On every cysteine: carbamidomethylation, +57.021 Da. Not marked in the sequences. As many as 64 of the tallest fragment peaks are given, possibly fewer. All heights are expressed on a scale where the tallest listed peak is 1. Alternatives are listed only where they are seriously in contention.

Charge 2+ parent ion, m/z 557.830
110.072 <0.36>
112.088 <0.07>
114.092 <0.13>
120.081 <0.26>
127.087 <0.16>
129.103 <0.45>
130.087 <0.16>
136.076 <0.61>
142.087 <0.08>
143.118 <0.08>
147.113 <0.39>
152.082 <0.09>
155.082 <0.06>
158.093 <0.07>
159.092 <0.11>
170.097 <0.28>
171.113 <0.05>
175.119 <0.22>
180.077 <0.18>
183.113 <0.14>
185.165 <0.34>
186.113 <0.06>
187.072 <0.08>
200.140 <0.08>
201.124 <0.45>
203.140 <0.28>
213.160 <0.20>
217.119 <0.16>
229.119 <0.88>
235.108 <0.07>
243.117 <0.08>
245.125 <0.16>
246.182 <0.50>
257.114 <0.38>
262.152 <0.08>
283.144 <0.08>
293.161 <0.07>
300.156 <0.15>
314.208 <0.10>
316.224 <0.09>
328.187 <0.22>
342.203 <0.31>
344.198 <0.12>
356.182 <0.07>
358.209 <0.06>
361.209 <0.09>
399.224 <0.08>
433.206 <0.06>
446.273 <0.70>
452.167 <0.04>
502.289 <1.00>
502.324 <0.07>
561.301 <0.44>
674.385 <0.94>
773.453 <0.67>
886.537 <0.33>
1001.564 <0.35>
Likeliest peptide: IDIVIDALSR
Posterior probability: 0.99
Formula: C49H87N13O16
Bond coverage: 8 of 9
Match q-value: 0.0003
Source protein: Corticosteroid-binding globulin (SERPINA6, F7DRS2)
Protein's organism: Equus caballus
Measured neutral mass: 1113.645 Da
Residues whose order the peaks leave open: A7-L8
Peak annotations: 112.088 [immonium R-NH3]; 158.093 [y1-NH3]; 175.119 [y1]; 185.165 [int IV-CO]; 187.072 [int DA]; 201.124 [a2]; 213.160 [int IV]; 229.119 [b2]; 245.125 [y2-NH3]; 262.152 [y2]; 300.156 [int IDA]; 314.208 [a3]; 328.187 [int DIV]; 342.203 [b3]; 358.209 [y3-NH3]; 399.224 [int VIDA]; 446.273 [y4]; 561.301 [y5]; 674.385 [y6]; 773.453 [y7]; 886.537 [y8]; 1001.564 [y9]

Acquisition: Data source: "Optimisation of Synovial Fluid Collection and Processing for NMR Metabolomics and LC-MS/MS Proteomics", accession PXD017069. The sample analysed here came from Equus caballus. Hyaluronidase treatment, centrifugation and filtration; optional ProteoMiner enrichment; RapiGest, DTT/iodoacetamide, optional Lys-C then trypsin digestion; nanoLC C18 (30-90 min gradient) on Q Exactive HF, positive-mode data-dependent top-10 HCD. Sample conditions: material: synovial fluid; digestion: Lys-C then trypsin. The digesting enzyme was trypsin.